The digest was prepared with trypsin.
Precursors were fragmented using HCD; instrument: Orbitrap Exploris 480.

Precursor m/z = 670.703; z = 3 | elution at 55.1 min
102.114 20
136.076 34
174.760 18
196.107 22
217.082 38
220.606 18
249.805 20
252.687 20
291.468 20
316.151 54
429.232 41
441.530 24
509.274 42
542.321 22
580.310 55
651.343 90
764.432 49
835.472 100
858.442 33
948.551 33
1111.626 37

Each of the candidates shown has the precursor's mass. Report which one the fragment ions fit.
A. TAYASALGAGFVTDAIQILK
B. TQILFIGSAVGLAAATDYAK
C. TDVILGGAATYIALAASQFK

TDVILGGAATYIALAASQFK, listed as C. Totals of matched b and y ions: 0 for A, 0 for B and 11 for C.

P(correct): 0.99
Peak identities:
- 509.274: y4
- 580.310: y5
- 651.343: y6
- 764.432: y7
- 835.472: y8
- 948.551: y9
- 1111.626: y10
- 217.082: b2
- 316.151: b3
- 429.232: b4
- 542.321: b5
- 136.076: Imm-Y